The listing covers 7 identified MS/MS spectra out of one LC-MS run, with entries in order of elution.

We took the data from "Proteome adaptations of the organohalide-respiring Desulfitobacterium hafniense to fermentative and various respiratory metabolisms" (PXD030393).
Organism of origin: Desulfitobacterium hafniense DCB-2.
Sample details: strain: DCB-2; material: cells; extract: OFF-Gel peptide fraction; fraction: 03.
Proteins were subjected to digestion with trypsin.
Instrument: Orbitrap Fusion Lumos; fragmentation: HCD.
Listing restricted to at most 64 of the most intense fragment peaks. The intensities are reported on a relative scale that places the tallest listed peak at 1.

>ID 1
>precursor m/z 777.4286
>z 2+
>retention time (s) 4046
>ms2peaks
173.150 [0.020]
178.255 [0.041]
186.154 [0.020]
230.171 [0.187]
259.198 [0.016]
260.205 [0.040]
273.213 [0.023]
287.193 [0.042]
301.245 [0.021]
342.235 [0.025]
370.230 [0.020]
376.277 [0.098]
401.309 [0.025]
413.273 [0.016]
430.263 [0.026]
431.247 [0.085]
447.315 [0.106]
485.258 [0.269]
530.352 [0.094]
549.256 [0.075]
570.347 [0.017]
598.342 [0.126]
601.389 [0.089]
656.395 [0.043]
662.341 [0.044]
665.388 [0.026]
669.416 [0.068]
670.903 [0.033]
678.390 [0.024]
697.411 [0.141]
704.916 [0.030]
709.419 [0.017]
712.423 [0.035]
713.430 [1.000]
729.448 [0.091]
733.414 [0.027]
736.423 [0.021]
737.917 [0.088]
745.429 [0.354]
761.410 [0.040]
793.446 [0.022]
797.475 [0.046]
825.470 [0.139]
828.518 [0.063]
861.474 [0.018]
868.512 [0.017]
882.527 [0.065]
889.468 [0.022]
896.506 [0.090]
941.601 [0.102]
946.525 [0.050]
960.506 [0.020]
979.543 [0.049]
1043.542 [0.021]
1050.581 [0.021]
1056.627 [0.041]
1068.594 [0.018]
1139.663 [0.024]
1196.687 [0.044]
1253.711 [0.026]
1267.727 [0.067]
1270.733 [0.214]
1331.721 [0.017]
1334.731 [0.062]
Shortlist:
* [+229.1629]-GM[+15.9949]DLVQAM[+15.9949]AK[+229.1629], probability 0.90
Annotated peaks: cleaved tag at 230.171 | a1 at 259.198 | b1 at 287.193 | b2-64 at 370.230 | y1 at 376.277 | y2 at 447.315 | b3-64 at 485.258 | y3-64 at 530.352 | b3 at 549.256 | b4-64 at 598.342 | y4-64 at 601.389 | b4 at 662.341 | y4 at 665.388 | b5-64 at 697.411 | y5-64 at 729.448 | a5 at 733.414 | p-64^2 at 745.429 | b5 at 761.410 | y5 at 793.446 | b6-64 at 825.470 | y6-64 at 828.518 | a6 at 861.474 | b6 at 889.468 | b7-64 at 896.506 | y7-64 at 941.601 | b7 at 960.506 | b8-64 at 1043.542 | y8-64 at 1056.627

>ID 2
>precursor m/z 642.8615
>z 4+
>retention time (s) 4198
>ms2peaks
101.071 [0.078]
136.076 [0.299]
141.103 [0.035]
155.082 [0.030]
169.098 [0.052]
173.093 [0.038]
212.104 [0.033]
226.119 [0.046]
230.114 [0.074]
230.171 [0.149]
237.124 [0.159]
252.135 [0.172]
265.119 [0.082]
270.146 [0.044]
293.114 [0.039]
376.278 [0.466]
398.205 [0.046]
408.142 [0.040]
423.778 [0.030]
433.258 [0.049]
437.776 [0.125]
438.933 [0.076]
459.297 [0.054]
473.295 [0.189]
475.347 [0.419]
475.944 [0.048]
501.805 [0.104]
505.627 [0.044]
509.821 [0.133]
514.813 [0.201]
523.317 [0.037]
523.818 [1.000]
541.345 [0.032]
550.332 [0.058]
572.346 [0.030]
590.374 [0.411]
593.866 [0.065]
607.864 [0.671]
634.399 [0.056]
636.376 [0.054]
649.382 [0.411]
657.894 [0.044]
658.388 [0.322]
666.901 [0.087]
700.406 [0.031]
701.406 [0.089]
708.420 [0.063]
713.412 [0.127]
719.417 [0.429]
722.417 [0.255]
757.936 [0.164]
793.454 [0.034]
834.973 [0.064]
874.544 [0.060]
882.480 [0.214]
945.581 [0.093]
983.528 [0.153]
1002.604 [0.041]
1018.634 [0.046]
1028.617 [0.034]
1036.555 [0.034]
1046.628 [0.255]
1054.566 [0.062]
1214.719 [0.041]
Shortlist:
* [+229.1629]-K[+229.1629]TGEATPATQAATYEDVK[+229.1629], probability 0.99
Annotated peaks: immonium Q at 101.071 | immonium Y at 136.076 | int PA-28 at 141.103 | int AT-18 at 155.082 | int PA at 169.098 | int AT at 173.093 | int TQ-18 at 212.104 | int TQ at 230.114 | cleaved tag at 230.171 | int TY-28 at 237.124 | int ATP-18 at 252.135 | int TY at 265.119 | int ATP at 270.146 | int YE at 293.114 | y1 at 376.278 | int PATQ at 398.205 | int YED at 408.142 | b4^2 at 437.776 | b5^2 at 473.295 | y2 at 475.347 | b6-18^2 at 514.813 | b6^2 at 523.818 | b7^2 at 572.346 | y3 at 590.374 | b8^2 at 607.864 | b9-18^2 at 649.382 | b9^2 at 658.388 | y4-18 at 701.406 | b10-18^2 at 713.412 | y4 at 719.417 | b10^2 at 722.417 | b11^2 at 757.936 | b12^2 at 793.454 | b13-18^2 at 834.973 | b4 at 874.544 | y5 at 882.480 | b5 at 945.581 | y6 at 983.528 | a6 at 1018.634 | b6-18 at 1028.617 | y7-18 at 1036.555 | b6 at 1046.628 | y7 at 1054.566 | b8 at 1214.719

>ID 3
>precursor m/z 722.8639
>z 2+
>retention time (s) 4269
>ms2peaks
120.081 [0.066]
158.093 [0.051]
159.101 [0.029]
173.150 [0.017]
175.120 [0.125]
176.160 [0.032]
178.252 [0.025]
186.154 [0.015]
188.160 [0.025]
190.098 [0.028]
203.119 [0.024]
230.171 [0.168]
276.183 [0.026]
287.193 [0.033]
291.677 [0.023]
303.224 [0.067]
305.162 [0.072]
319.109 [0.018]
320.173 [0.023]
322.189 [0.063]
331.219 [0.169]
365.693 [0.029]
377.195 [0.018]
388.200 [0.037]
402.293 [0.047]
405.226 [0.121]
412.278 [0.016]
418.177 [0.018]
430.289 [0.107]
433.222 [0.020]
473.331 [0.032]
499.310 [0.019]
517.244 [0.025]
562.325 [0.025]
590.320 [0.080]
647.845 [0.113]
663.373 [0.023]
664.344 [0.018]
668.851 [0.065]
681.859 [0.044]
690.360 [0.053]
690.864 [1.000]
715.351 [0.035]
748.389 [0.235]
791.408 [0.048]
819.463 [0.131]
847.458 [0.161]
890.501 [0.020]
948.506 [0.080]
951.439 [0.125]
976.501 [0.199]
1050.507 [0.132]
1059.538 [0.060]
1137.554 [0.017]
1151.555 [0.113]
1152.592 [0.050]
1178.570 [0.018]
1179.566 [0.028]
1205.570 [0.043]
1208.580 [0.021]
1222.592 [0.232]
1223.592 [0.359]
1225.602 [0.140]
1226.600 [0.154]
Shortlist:
* [+229.1629]-TVC[+57.0215]TGVEM[+15.9949]FR, probability 0.99
Annotated peaks: immonium F at 120.081 | y1-17 at 158.093 | y1 at 175.120 | cleaved tag at 230.171 | a1 at 303.224 | y2-17 at 305.162 | int C[+57.0215]TG at 319.109 | y2 at 322.189 | b1 at 331.219 | a2 at 402.293 | y3-64 at 405.226 | b2-18 at 412.278 | int VC[+57.0215]TG at 418.177 | b2 at 430.289 | a3 at 562.325 | b3 at 590.320 | y6-64 at 690.360 | p-64^2 at 690.864 | b5 at 748.389 | y7-64 at 791.408 | a6 at 819.463 | b6 at 847.458 | a7 at 948.506 | y8-64 at 951.439 | b7 at 976.501 | y9-64 at 1050.507 | b8-64 at 1059.538

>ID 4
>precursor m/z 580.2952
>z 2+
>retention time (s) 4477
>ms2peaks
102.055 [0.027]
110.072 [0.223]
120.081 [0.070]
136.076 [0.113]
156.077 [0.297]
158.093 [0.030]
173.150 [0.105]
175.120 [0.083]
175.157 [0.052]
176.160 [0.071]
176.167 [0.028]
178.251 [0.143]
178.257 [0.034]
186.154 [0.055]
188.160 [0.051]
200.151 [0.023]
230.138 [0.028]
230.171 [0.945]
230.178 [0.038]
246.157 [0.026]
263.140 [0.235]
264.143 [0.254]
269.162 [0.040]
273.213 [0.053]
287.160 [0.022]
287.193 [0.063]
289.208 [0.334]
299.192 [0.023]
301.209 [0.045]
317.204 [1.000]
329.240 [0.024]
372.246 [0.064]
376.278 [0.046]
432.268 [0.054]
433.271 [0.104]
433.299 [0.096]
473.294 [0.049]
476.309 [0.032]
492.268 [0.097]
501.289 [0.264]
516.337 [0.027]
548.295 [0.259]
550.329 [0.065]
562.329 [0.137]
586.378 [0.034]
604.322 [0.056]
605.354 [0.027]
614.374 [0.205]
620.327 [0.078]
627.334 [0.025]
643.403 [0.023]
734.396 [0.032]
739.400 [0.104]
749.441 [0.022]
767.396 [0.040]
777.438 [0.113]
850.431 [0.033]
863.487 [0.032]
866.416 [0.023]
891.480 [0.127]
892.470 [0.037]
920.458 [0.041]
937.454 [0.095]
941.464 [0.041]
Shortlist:
* [+229.1629]-FDQFM[+15.9949]AR, probability 0.90
Annotated peaks: immonium F at 120.081 | y1-17 at 158.093 | y1 at 175.120 | cleaved tag at 230.171 | y2 at 246.157 | b2 at 492.268 | p-64^2 at 548.295 | y5-64 at 604.322 | b3 at 620.327 | a4 at 739.400 | b4 at 767.396 | b5-64 at 850.431

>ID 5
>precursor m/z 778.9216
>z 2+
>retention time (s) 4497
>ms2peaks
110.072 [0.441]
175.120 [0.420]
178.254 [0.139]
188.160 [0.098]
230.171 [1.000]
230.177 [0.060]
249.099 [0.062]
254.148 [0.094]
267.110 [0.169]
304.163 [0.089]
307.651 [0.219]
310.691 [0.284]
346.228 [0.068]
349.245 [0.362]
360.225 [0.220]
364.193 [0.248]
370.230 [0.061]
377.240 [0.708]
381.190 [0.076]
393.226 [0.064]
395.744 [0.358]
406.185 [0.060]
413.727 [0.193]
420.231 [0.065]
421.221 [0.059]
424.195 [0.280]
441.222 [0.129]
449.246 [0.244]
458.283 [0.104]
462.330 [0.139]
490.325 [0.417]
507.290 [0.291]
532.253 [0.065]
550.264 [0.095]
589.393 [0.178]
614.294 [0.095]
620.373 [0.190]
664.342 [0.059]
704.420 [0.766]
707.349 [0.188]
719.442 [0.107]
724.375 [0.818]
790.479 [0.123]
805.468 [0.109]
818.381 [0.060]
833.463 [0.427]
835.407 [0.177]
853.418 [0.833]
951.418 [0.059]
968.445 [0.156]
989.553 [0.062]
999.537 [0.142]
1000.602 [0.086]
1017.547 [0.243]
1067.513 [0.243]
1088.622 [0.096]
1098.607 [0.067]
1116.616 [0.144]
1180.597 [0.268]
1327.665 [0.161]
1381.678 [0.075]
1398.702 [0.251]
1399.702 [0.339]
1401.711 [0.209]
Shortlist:
* [+229.1629]-FIVDEPSVHER, probability 0.99
Annotated peaks: immonium H at 110.072 | y1 at 175.120 | cleaved tag at 230.171 | int HE-18 at 249.099 | int HE at 267.110 | y2 at 304.163 | a1 at 349.245 | b1 at 377.240 | int PSVH at 421.221 | y3-17 at 424.195 | y3 at 441.222 | a2 at 462.330 | b2 at 490.325 | int PSVHE at 550.264 | b3 at 589.393 | b4 at 704.420 | y6-17 at 707.349 | y6 at 724.375 | a5 at 805.468 | b5 at 833.463 | y7-18 at 835.407 | y7 at 853.418 | y8-17 at 951.418 | y8 at 968.445 | a7 at 989.553 | b7-18 at 999.537 | b7 at 1017.547 | y9 at 1067.513 | a8 at 1088.622 | b8-18 at 1098.607 | b8 at 1116.616 | y10 at 1180.597

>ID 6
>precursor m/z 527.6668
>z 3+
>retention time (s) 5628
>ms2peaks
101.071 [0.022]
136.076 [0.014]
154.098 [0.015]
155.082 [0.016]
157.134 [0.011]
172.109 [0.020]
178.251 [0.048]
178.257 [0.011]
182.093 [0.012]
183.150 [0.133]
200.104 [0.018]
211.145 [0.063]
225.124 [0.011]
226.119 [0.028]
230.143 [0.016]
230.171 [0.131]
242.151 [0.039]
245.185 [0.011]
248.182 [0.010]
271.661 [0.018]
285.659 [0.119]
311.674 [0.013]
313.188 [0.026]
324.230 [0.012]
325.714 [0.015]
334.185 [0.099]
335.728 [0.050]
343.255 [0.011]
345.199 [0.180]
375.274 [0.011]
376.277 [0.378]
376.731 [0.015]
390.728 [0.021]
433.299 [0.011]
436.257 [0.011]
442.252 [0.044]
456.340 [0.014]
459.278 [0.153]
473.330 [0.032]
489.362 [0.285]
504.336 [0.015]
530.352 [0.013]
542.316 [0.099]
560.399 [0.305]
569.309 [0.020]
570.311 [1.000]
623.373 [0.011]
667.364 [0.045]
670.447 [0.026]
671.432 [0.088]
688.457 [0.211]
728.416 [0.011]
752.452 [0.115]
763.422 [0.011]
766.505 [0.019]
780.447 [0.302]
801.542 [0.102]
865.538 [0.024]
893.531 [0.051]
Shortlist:
* [+229.1629]-DPQPLIQAIK[+229.1629], probability 0.99
Annotated peaks: immonium Q at 101.071 | int QA-28 at 172.109 | int PL-28 at 183.150 | int QA at 200.104 | int PL at 211.145 | int PQ at 226.119 | cleaved tag at 230.171 | int IQ at 242.151 | y2^2 at 245.185 | int IQA at 313.188 | int PLI at 324.230 | b1 at 345.199 | y1 at 376.277 | int PQPL at 436.257 | b2 at 442.252 | y2 at 489.362 | a3 at 542.316 | y3 at 560.399 | b3 at 570.311 | b4 at 667.364 | y4-18 at 670.447 | y4-17 at 671.432 | y4 at 688.457 | a5 at 752.452 | b5-17 at 763.422 | b5 at 780.447 | y5 at 801.542 | a6 at 865.538 | b6 at 893.531

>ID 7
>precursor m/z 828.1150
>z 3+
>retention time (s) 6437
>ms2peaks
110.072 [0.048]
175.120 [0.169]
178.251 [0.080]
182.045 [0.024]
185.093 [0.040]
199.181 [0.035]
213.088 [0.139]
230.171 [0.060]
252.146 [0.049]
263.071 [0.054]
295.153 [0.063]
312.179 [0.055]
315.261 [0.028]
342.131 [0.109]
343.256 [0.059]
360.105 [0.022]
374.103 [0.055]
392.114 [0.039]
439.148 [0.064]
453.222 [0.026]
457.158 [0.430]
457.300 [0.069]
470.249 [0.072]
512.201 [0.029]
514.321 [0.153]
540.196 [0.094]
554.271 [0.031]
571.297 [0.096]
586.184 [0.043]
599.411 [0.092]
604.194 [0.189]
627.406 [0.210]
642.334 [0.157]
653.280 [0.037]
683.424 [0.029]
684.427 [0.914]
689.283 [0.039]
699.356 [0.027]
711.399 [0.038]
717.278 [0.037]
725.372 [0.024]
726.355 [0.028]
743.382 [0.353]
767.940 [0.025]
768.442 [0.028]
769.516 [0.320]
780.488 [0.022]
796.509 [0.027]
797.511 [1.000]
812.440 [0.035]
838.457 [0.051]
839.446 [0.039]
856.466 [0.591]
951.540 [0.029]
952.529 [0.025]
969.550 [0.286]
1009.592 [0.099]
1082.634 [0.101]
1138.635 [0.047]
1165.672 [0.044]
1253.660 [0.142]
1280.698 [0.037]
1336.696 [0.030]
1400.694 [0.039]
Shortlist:
* [+229.1629]-LNGLGIPDEDM[+15.9949]LILTATGTHR, probability 0.99
Annotated peaks: immonium H at 110.072 | y1 at 175.120 | int PD-28 at 185.093 | int PD at 213.088 | cleaved tag at 230.171 | int DM[+15.9949] at 263.071 | y2-17 at 295.153 | y2 at 312.179 | a1 at 315.261 | int PDE at 342.131 | b1 at 343.256 | int DED at 360.105 | int EDM[+15.9949]-18 at 374.103 | int EDM[+15.9949] at 392.114 | y4-17 at 453.222 | int PDED at 457.158 | b2 at 457.300 | y4 at 470.249 | b3 at 514.321 | y5-17 at 554.271 | y5 at 571.297 | a4 at 599.411 | int PDEDM[+15.9949] at 604.194 | b4 at 627.406 | y6 at 642.334 | b5 at 684.427 | int PDEDM[+15.9949]L at 717.278 | y7-18 at 725.372 | y7-17 at 726.355 | y7 at 743.382 | a6 at 769.516 | b6-17 at 780.488 | b6 at 797.511 | y8-18 at 838.457 | y8-17 at 839.446 | y8 at 856.466 | y9-18 at 951.540 | y9-17 at 952.529 | y9 at 969.550 | b8 at 1009.592 | y10 at 1082.634 | b9 at 1138.635 | y11-64 at 1165.672 | b10 at 1253.660 | y12-64 at 1280.698 | b11-64 at 1336.696 | b11 at 1400.694